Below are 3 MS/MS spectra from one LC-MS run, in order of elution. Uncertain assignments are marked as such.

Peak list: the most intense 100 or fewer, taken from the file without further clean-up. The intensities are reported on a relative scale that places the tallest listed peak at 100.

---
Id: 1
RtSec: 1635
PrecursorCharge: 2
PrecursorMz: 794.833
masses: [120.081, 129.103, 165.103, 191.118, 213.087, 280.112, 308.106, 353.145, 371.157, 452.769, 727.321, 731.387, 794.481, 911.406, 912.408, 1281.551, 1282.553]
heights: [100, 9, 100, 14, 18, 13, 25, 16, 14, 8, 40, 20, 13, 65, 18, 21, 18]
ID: FC[Carbamidomethyl]PDGTPSPC[Carbamidomethyl]H[Carbamidomethyl]EK
Certainty: 30%
Lower-ranked matches: FC[Carbamidomethyl]PDGTPSPC[Carbamidomethyl]HE[Carbamidomethyl]K (prob. 5%)
Marked peaks (best match):
imm F	120.08
y7	911.41
y5	727.32
b2	308.11
y11	1281.55
int PD	213.09
y11 isotope	1282.55
y7 isotope	912.41
int PDGT	371.16
a2	280.11
y1-H2O	129.10

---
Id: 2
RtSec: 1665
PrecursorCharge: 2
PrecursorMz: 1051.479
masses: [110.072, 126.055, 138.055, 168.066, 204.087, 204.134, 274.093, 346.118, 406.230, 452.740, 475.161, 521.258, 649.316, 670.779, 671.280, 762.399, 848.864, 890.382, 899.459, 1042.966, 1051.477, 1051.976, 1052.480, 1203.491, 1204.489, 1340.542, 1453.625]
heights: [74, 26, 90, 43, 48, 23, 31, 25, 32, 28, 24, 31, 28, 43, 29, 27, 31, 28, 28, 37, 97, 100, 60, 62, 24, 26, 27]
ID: [Carbamidomethyl]-C[Carbamidomethyl]QEPC[Carbamidomethyl]RDTVHIQDTTGK
Certainty: 70%
Marked peaks:
parent 2+ isotope	1051.98
parent 2+	1051.48
imm H	110.07
b9	1203.49
parent 2+ 2nd isotope	1052.48
b10 2+	670.78
parent-NH3 2+	1042.97
y4	406.23
b13 2+	848.86
y5	521.26
b10 2+ isotope	671.28
y6	649.32
b14-H2O 2+	890.38
y8	899.46
y7	762.40
b11	1453.63
b10	1340.54
b2	346.12
b3	475.16
b9 isotope	1204.49
y2	204.13

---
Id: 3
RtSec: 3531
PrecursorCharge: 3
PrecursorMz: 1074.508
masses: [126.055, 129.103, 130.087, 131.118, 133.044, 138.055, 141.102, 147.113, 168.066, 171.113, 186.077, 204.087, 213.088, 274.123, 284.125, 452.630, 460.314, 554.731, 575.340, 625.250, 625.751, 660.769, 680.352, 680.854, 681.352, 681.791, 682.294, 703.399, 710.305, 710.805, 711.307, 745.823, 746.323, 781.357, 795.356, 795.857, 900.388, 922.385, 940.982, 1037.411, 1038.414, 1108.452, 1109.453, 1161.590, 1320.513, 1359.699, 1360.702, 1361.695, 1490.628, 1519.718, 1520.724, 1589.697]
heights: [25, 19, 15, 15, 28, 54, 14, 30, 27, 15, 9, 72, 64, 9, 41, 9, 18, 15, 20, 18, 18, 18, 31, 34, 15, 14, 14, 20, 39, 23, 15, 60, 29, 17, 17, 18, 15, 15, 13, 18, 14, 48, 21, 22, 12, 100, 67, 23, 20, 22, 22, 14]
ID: APDAGGC[Carbamidomethyl]VH[Carbamidomethyl]ADPDLGVLC[Carbamidomethyl]PTGC[Carbamidomethyl]QLQDTLVK
Certainty: 35%
Marked peaks:
y12	1359.70
y12 isotope	1360.70
int PD	213.09
b15 2+	745.82
b11	1108.45
b3	284.13
y12 2+ isotope	680.85
y12 2+	680.35
y1	147.11
b15 2+ isotope	746.32
imm C(cam)	133.04
y12 2nd isotope	1361.70
y13	1519.72
y13 isotope	1520.72
y10	1161.59
b11 isotope	1109.45
y6	703.40
b15	1490.63
y5	575.34
y1-H2O	129.10
b16 2+ isotope	795.86
y4	460.31
b13 2+	660.77
b16 2+	795.36
y12 2+ 2nd isotope	681.35
int LG	171.11
b9	922.39
y1-NH3	130.09
b11 2+	554.73
a2	141.10
b16	1589.70
int LC[Carbamidomethyl]	274.12

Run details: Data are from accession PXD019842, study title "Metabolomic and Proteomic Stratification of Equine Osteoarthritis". Organism: Equus caballus. Experimental condition: material: synovial fluid; extract: ProteoMiner depleted. Digestion of the proteins employed trypsin. The spectra were recorded on Q Exactive.